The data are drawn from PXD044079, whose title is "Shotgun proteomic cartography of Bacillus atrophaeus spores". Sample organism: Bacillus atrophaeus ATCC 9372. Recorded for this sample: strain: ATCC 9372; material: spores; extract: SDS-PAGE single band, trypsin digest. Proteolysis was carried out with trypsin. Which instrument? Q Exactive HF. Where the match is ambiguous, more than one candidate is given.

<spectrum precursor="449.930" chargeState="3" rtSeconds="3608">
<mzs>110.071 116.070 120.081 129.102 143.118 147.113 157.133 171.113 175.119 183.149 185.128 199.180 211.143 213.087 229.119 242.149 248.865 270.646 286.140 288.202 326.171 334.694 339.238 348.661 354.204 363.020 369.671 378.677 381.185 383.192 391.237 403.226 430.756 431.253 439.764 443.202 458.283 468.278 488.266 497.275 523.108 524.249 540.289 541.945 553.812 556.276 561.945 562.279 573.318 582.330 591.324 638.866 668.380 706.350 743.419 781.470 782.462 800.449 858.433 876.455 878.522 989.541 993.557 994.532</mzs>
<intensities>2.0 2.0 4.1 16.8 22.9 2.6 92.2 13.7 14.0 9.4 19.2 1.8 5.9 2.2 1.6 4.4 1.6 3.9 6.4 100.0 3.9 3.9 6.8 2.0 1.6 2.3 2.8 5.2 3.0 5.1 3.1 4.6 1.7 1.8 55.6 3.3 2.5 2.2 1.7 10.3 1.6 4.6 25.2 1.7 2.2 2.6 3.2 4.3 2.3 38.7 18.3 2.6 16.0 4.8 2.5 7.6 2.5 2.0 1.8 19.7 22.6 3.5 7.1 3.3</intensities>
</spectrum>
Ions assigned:
m/z 175.119: y1
m/z 288.202: y2
m/z 403.226: y3
m/z 540.289: y4
m/z 270.646: y4²⁺
m/z 668.380: y5
m/z 334.694: y5²⁺
m/z 781.470: y6
m/z 391.237: y6²⁺
m/z 878.522: y7
m/z 439.764: y7²⁺
m/z 993.557: y8
m/z 497.275: y8²⁺
m/z 553.812: y9²⁺
m/z 582.330: y10²⁺
m/z 638.866: y11²⁺
m/z 185.128: b2
m/z 242.149: b3
m/z 430.756: y7-H2O²⁺
m/z 431.253: y7-NH3²⁺
m/z 488.266: y8-H2O²⁺
m/z 573.318: y10-H2O²⁺
m/z 157.133: a2
m/z 143.118: int(LG-CO)
m/z 171.113: int(LG)
m/z 183.149: int(PL-CO)
m/z 211.143: int(PL)
m/z 213.087: int(DP)
m/z 229.119: int(ID)
m/z 286.140: int(GID)
m/z 326.171: int(IDP)
m/z 339.238: int(PLK)
m/z 381.185: int(KHD)
m/z 383.192: int(GIDP)
m/z 591.324: int(PLKHD)
m/z 110.071: imm(H)
Matches: {"ALGIDPLKHDIR": "almost certain, 99%"}
Chemical formula: C60H102N18O17
Monoisotopic mass: 1346.7670 Da
Bond coverage: 11 of 11
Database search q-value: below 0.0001
Protein: Glycine--tRNA ligase alpha subunit (glyQ, A0ABM5LYU9)
Protein positions: 98-109
Species: Bacillus atrophaeus
Order not shown by the fragments: none